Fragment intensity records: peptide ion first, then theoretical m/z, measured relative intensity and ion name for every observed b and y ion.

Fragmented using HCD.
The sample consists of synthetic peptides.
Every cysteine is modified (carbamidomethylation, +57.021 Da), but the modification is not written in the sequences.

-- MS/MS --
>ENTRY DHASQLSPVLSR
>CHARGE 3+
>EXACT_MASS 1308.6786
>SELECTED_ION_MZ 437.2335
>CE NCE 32
(175.119 : 53) "y_1+", (253.093 : 45) "b_2+",
(262.151 : 22) "y_2+", (286.182 : 16) "y_5++",
(324.130 : 32) "b_3+", (375.235 : 41) "y_3+",
(411.162 : 16) "b_4+", (474.303 : 22) "y_4+",
(539.221 : 37) "b_5+", (568.291 : 7) "b_11++",
(571.356 : 100) "y_5+", (652.305 : 11) "b_6+",
(658.388 : 11) "y_6+"

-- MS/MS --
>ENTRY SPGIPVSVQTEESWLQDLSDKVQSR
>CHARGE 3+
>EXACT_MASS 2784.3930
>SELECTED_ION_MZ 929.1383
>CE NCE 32
(175.119 : 22) "y_1+", (185.092 : 9) "b_2+",
(242.114 : 7) "b_3+", (262.151 : 19) "y_2+",
(309.190 : 15) "y_5++", (390.210 : 30) "y_3+",
(410.220 : 11) "y_7++", (466.762 : 26) "y_8++",
(489.278 : 22) "y_4+", (524.275 : 11) "y_9++",
(588.304 : 19) "y_10++", (617.373 : 30) "y_5+",
(644.846 : 17) "y_11++", (732.400 : 19) "y_6+",
(737.886 : 13) "y_12++", (781.402 : 20) "y_13++",
(819.432 : 50) "y_7+", (845.923 : 15) "y_14++",
(910.445 : 18) "y_15++", (932.516 : 33) "y_8+",
(960.969 : 41) "y_16++", (1024.998 : 43) "y_17++",
(1047.543 : 44) "y_9+", (1074.532 : 33) "y_18++",
(1118.048 : 100) "y_19++", (1167.582 : 22) "y_20++",
(1175.601 : 56) "y_10+", (1216.109 : 23) "y_21++",
(1288.686 : 32) "y_11+", (1474.765 : 8) "y_12+",
(1561.797 : 9) "y_13+"

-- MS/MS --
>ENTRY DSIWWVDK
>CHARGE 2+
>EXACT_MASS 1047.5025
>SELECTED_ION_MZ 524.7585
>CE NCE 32
(147.113 : 10) "y_1+", (203.066 : 19) "b_2+",
(262.140 : 33) "y_2+", (316.150 : 5) "b_3+",
(361.208 : 38) "y_3+", (367.187 : 3) "y_5++",
(423.729 : 3) "y_6++", (502.230 : 4) "b_4+",
(547.287 : 54) "y_4+", (688.309 : 1) "b_5+",
(733.367 : 100) "y_5+", (846.451 : 20) "y_6+",
(933.483 : 1) "y_7+"

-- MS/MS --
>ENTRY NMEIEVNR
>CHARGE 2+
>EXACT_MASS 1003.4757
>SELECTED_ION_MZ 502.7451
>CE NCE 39
(175.119 : 80) "y_1+", (246.091 : 29) "b_2+",
(289.162 : 13) "y_2+", (375.133 : 23) "b_3+",
(388.230 : 43) "y_3+", (517.273 : 58) "y_4+",
(630.357 : 100) "y_5+", (759.400 : 95) "y_6+",
(890.440 : 14) "y_7+"

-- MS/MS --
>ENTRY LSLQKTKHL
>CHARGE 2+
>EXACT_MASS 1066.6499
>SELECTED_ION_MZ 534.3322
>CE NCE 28
(201.123 : 13) "b_2+", (269.161 : 38) "y_2+",
(377.732 : 8) "y_6++", (434.274 : 37) "y_7++",
(442.266 : 8) "b_4+", (468.785 : 35) "b_8++",
(477.790 : 100) "y_8++", (498.303 : 9) "y_4+",
(626.398 : 26) "y_5+", (671.409 : 8) "b_6+",
(754.457 : 14) "y_6+", (799.504 : 21) "b_7+",
(867.541 : 8) "y_7+"

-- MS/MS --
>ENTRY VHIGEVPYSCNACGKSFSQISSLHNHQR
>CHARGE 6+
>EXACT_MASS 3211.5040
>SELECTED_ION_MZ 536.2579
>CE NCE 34
(175.119 : 15) "y_1+", (237.135 : 22) "b_2+",
(268.645 : 1) "b_5++", (303.178 : 5) "y_2+",
(326.834 : 1) "y_8+++", (346.173 : 10) "y_5++",
(350.219 : 11) "b_3+", (366.706 : 2) "b_7++",
(402.715 : 3) "y_6++", (407.240 : 4) "b_4+",
(440.236 : 6) "y_3+", (446.231 : 6) "y_7++",
(489.747 : 27) "y_8++", (536.283 : 100) "b_5+",
(546.289 : 9) "y_9++", (554.279 : 11) "y_4+",
(575.964 : 1) "y_15+++", (610.318 : 2) "y_10++",
(629.308 : 4) "y_16+++", (635.351 : 20) "b_6+",
(653.834 : 3) "y_11++", (691.338 : 11) "y_5+",
(727.368 : 1) "y_12++", (744.324 : 1) "b_13++",
(744.345 : 1) "y_19+++", (770.884 : 2) "y_13++",
(773.355 : 1) "y_20+++", (804.422 : 3) "y_6+",
(827.710 : 1) "y_21+++", (863.443 : 2) "y_15++",
(891.454 : 2) "y_7+", (978.486 : 5) "y_8+"

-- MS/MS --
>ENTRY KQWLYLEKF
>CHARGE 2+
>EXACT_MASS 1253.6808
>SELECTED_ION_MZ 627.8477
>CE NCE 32
(166.086 : 38) "y_1+", (257.161 : 25) "b_2+",
(294.181 : 100) "y_2+", (423.224 : 22) "y_3+",
(443.240 : 15) "b_3+", (536.308 : 27) "y_4+",
(556.324 : 26) "b_4+", (699.371 : 37) "y_5+",
(719.388 : 36) "b_5+", (812.455 : 24) "y_6+",
(832.472 : 36) "b_6+", (961.514 : 62) "b_7+",
(998.535 : 68) "y_7+", (1126.593 : 29) "y_8+"

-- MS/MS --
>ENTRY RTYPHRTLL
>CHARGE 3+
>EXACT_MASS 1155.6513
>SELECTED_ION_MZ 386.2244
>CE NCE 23
(132.102 : 41) "y_1+", (245.186 : 4) "y_2+",
(258.156 : 13) "b_2+", (259.640 : 3) "b_4++",
(328.169 : 17) "b_5++", (368.727 : 38) "y_6++",
(406.220 : 26) "b_6++", (421.219 : 83) "b_3+",
(450.259 : 4) "y_7++", (456.744 : 32) "b_7++",
(502.335 : 53) "y_4+", (513.286 : 100) "b_8++",
(518.272 : 14) "b_4+", (639.394 : 57) "y_5+",
(736.446 : 20) "y_6+"

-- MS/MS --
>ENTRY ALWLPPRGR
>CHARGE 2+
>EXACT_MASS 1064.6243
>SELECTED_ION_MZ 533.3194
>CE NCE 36
(175.119 : 23) "y_1+", (185.128 : 15) "b_2+",
(232.140 : 4) "y_2+", (291.677 : 71) "y_5++",
(348.219 : 15) "y_6++", (371.208 : 38) "b_3+",
(441.259 : 27) "y_7++", (484.292 : 3) "b_4+",
(485.294 : 11) "y_4+", (497.801 : 17) "y_8++",
(582.347 : 100) "y_5+", (678.397 : 12) "b_6+",
(695.431 : 21) "y_6+", (881.510 : 11) "y_7+"

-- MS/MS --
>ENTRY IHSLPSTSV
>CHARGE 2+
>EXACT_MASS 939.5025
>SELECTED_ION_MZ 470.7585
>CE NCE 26
(118.086 : 43) "y_1+", (205.118 : 100) "y_2+",
(251.150 : 27) "b_2+", (274.663 : 5) "b_5++",
(306.166 : 8) "y_3+", (318.179 : 4) "b_6++",
(338.182 : 15) "b_3+", (368.703 : 2) "b_7++",
(393.198 : 1) "y_4+", (412.219 : 1) "b_8++",
(451.266 : 40) "b_4+", (490.251 : 15) "y_5+",
(548.319 : 4) "b_5+", (603.335 : 2) "y_6+",
(635.351 : 16) "b_6+", (736.399 : 31) "b_7+",
(823.431 : 28) "b_8+"

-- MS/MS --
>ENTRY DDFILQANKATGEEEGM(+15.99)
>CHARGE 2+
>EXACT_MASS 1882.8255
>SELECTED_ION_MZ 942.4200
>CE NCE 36
(166.053 : 49) "y_1+", (223.075 : 61) "y_2+",
(231.061 : 23) "b_2+", (352.117 : 7) "y_3+",
(378.130 : 100) "b_3+", (481.160 : 4) "y_4+",
(491.214 : 38) "b_4+", (604.298 : 11) "b_5+",
(667.224 : 4) "y_6+", (732.356 : 3) "b_6+",
(768.272 : 4) "y_7+", (803.393 : 6) "b_7+",
(827.393 : 3) "y_15++", (839.309 : 3) "y_8+",
(917.436 : 2) "b_8+", (967.404 : 3) "y_9+",
(1081.447 : 3) "y_10+", (1116.568 : 5) "b_10+",
(1152.484 : 5) "y_11+", (1280.542 : 2) "y_12+",
(1393.626 : 2) "y_13+"

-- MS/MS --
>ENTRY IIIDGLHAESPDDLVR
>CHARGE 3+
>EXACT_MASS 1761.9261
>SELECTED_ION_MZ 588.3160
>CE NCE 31
(175.119 : 9) "y_1+", (227.175 : 31) "b_2+",
(274.187 : 1) "y_2+", (357.693 : 3) "y_6++",
(387.271 : 7) "y_3+", (401.209 : 2) "y_7++",
(502.298 : 6) "y_4+", (569.778 : 29) "y_10++",
(617.325 : 3) "y_5+", (626.320 : 5) "y_11++",
(654.831 : 22) "y_12++", (712.344 : 23) "y_13++",
(714.378 : 9) "y_6+", (768.886 : 100) "y_14++",
(801.410 : 14) "y_7+", (825.428 : 25) "y_15++",
(930.453 : 14) "y_8+", (1001.490 : 18) "y_9+",
(1138.549 : 5) "y_10+"

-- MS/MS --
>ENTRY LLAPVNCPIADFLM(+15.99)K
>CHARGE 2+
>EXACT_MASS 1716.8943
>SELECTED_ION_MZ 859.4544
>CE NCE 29
(147.113 : 3) "y_1+", (227.175 : 35) "b_2+",
(294.148 : 10) "y_2+", (298.213 : 9) "b_3+",
(395.265 : 2) "b_4+", (407.232 : 5) "y_3+",
(475.754 : 2) "y_8++", (494.334 : 2) "b_5+",
(554.301 : 11) "y_4+", (555.770 : 2) "y_9++",
(608.377 : 2) "b_6+", (612.791 : 3) "y_10++",
(662.325 : 1) "y_11++", (669.328 : 7) "y_5+",
(710.852 : 100) "y_12++", (740.365 : 12) "y_6+",
(746.370 : 38) "y_13++", (768.407 : 3) "b_7+",
(802.912 : 1) "y_14++", (853.449 : 2) "y_7+",
(950.502 : 45) "y_8+", (1049.581 : 1) "b_10+",
(1110.532 : 16) "y_9+", (1164.608 : 1) "b_11+",
(1224.575 : 22) "y_10+", (1311.677 : 1) "b_12+",
(1323.644 : 5) "y_11+", (1420.696 : 20) "y_12+",
(1491.733 : 4) "y_13+"

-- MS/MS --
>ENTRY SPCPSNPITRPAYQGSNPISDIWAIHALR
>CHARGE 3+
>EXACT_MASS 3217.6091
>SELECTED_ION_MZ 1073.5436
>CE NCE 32
(175.119 : 43) "y_1+", (185.092 : 38) "b_2+",
(345.123 : 74) "b_3+", (359.240 : 18) "y_3+",
(496.299 : 38) "y_4+", (529.208 : 13) "b_5+",
(555.772 : 10) "b_10++", (591.325 : 20) "y_10++",
(609.383 : 14) "y_5+", (643.250 : 29) "b_6+",
(680.420 : 56) "y_6+", (696.393 : 36) "y_12++",
(857.404 : 12) "b_16++", (866.500 : 83) "y_7+",
(914.426 : 15) "b_17++", (979.584 : 46) "y_8+",
(1006.521 : 16) "y_18++", (1094.611 : 31) "y_9+",
(1110.536 : 21) "b_10+", (1181.643 : 78) "y_10+",
(1183.622 : 27) "y_21++", (1288.690 : 63) "y_23++",
(1294.727 : 18) "y_11+", (1389.228 : 21) "y_25++",
(1391.779 : 67) "y_12+", (1430.695 : 13) "b_26++",
(1437.754 : 100) "y_26++", (1441.689 : 14) "b_13+",
(1517.769 : 23) "y_27++"